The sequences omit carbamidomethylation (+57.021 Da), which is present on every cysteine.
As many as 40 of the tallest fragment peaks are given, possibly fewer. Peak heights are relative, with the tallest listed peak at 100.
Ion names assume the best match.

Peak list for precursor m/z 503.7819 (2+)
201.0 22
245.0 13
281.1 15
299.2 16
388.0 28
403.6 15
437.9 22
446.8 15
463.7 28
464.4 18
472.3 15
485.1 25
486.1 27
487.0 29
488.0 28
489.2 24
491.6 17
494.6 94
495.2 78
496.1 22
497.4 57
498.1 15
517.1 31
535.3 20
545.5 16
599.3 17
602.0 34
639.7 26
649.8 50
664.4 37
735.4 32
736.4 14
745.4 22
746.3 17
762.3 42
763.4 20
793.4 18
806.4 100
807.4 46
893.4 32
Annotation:
201.0  b2+
403.6  y8++
494.6  precursor-H2O++
535.3  y5+
664.4  y6+
735.4  y7+
736.4  y7+ isotope
806.4  y8+
807.4  y8+ isotope
893.4  y9+
Interpretation: LSAAEAGIFK (prob. 99%)
Modified residues: none; Error: -0.2 ppm; Explained intensity: 34%; Protein: Histidine decarboxylase (KP509_17G003300, A0A8T2SSD4); Species: Ceratopteris richardii; Order not fixed by the main ion series: A6-K10

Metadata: Organism of origin: Ceratopteris richardii. Experimental condition: run type: fraction series; material: frond extract; extract: native extract, size exclusion chromatography. Enzymatic digestion was performed using trypsin. The data come from Orbitrap Fusion. The fragment scans are low resolution (about ±0.5 m/z).